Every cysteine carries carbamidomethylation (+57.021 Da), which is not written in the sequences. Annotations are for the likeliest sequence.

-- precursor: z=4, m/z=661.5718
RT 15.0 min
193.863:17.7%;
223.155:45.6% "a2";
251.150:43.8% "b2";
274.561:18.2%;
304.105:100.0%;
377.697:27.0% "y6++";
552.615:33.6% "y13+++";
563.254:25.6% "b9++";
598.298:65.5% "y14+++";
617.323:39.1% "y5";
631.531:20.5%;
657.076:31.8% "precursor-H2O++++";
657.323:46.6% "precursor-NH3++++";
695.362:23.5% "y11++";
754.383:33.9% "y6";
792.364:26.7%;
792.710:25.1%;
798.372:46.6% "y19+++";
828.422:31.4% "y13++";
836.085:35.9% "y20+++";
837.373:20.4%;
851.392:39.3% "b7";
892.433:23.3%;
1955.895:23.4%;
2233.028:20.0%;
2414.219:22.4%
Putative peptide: HLEEQVDHHEKEIQHHEEAIR
ID confidence: 90%
Formula: C112H171N37O38 | Error: -0.2 ppm | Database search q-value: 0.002 | Precursor neutral mass: 2642.258 Da | Order taken from the database: E3-D7, K11-H15, E17-R21

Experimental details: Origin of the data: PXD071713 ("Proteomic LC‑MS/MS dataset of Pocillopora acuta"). In terms of species, the sample is from Pocillopora acuta. Recorded for this sample: material: whole larvae (pool of 10); time: planula larva. Enzymatic digestion was performed using trypsin. MS2 spectra: HCD, acquired on Q Exactive HF.